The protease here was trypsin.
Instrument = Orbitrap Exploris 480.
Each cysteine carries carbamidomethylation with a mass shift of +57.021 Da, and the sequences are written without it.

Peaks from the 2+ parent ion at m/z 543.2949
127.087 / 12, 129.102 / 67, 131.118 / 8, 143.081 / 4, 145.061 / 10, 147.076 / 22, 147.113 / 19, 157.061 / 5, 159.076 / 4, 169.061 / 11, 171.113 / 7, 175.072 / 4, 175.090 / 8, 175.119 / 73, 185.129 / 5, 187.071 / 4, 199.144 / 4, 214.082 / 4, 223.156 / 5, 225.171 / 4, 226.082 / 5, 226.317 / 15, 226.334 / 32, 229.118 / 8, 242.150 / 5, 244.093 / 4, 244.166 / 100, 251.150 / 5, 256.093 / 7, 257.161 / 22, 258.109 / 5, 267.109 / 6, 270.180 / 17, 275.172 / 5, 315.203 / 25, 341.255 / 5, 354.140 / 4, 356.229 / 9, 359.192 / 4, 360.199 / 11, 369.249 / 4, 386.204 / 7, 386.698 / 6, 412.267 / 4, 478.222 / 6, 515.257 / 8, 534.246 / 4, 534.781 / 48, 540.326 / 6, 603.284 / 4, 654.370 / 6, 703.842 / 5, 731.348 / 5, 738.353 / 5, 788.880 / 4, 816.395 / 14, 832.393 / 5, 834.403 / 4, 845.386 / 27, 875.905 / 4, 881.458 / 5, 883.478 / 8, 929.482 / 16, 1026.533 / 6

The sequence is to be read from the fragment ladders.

Since the precursor at m/z 543.2949 has charge 2+, its neutral mass is 1084.575 Da.

In the y series, reading runs from the C-terminus and begins at water plus a proton (19.018):
y1 175.119: +156.101 = R
y ion 816.395: +641.276 = an unassigned stretch
y ion 929.482: +113.087 = L/I
Mass difference, last y ion to MH+: 156.10 = R

For the b series, read from the N-terminus and start from a proton (1.007):
b ion 412.267: +411.260 = an unassigned stretch
b ion 540.326: +128.059 = Q
b ion 654.370: +114.044 = N
Last b -> MH+ - H2O (whole peptide): 413.20 = an unassigned stretch

Joining the ladders at b 412.267 and y 816.395: 142.07 = maybe A + A
Joining the ladders at b 654.370 and y 175.119: 257.10 = a gap consistent with A + W, or C(+57.02) + P, or E + Q

That gives RL[142.07]QN[257.10]R; these steps do not settle the rest. Mass does not tell L from I, so L stands for either.

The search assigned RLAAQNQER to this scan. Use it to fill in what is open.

142.07 Da is AA, whose residues add up to 142.074.
257.10 Da is QE, whose residues add up to 257.101.
The whole peptide comes to 1084.574 Da, against 1084.575 measured.

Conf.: 99%
What each peak is: 175.119 -> y1 | 534.781 -> precursor-NH3(2+) | 929.482 -> y8 | 816.395 -> y7 | 540.326 -> b5 | 654.370 -> b6 | 412.267 -> b4